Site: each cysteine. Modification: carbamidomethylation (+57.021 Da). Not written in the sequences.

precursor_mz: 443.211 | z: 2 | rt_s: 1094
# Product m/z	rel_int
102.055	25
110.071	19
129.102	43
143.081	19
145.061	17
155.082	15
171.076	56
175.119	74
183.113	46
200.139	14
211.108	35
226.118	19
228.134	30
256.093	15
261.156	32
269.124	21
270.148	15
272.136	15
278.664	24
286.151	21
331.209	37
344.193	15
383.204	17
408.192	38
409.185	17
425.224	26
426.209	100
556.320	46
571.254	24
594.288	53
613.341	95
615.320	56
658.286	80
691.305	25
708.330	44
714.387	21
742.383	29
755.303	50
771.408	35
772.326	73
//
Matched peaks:
- 261.156: y2 +NK
- 408.192: y3 +M[Oxidation]
- 571.254: y4 +Y
- 658.286: y5 +S
- 772.326: y6 +N
- 228.134: b2 +LN
- 129.102: y1-H2O
- 344.193: y3-CH4SO
- 594.288: y5-CH4SO
- 708.330: y6-CH4SO
- 755.303: y6-NH3
- 211.108: b2-NH3
- 200.139: a2
Proposed sequence: LNSYM[Oxidation]NK (very strong)
Theoretical neutral mass: 884.4062 Da | Share of listed intensity explained: 37% | Protein: Collagen alpha-3(VI) chain (COL6A3, P12111) | Protein's organism: Homo sapiens | Precursor neutral mass: 884.407 Da | Cleavage: one end was not made by the enzyme | Stretches of unproven order: N6-K7

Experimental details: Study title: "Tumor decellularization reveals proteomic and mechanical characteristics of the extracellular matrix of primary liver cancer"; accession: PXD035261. The sample material stems from Homo sapiens. Digested with trypsin. Instrument = Orbitrap Fusion Lumos; fragmentation = HCD.